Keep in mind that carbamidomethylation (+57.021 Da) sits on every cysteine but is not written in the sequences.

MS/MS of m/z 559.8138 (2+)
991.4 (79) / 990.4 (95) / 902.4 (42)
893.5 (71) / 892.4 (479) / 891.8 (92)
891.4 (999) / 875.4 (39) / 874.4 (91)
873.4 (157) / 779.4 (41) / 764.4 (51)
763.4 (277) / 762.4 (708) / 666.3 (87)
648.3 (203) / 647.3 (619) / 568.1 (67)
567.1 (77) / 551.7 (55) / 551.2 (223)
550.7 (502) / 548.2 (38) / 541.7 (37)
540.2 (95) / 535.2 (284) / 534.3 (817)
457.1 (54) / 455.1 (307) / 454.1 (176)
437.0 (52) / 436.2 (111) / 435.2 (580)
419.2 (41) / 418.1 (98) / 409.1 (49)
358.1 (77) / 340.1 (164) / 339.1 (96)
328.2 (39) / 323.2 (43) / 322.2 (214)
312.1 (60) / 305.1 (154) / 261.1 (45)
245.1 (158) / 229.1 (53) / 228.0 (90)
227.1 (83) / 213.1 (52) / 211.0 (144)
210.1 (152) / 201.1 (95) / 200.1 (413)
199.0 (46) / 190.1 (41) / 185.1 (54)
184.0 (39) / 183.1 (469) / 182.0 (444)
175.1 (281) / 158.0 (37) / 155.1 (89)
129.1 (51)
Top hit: QVEDIVIFR
Estimated confidence: 0.99
PTMs: none | Theoretical neutral mass: 1117.6132 Da | Bonds covered: 8 of 8 | Protein match: ATP-binding region, ATPase-like (Tery_4127, Q10X89) | Position in protein: 377-385 | Neutral mass: 1117.613 Da | Residues the ladder does not order: none
Fragment matches: y7 at 891.4, y4 at 534.3, y6 at 762.4, y5 at 647.3, y3 at 435.2, parent-H2O++ at 550.7, a2 at 200.1, b4-NH3 at 455.1, y4 iso1 at 535.2, y1 at 175.1, y6 iso1 at 763.4, y2 at 322.2, y5 iso1 at 648.3, b4-H2O at 454.1, b3-NH3 at 340.1, y7-H2O at 873.4, y2-NH3 at 305.1, b2-H2O at 210.1, y3 iso1 at 436.2, y3-NH3 at 418.1, b3-H2O at 339.1, y8 at 990.4, b2 at 228.0, b6-H2O at 666.3, b5-H2O at 567.1, b7-H2O at 779.4, y1-NH3 at 158.0

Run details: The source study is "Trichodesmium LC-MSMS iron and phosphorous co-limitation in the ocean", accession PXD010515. The biological source of the sample is Trichodesmium erythraeum IMS101. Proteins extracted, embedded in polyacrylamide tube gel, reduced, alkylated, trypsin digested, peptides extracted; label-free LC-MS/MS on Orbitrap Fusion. Sample details: strain: IMS101. Cleavage enzyme: trypsin. These spectra were measured on Orbitrap Fusion. Expect fragment mass errors of up to 0.5 m/z.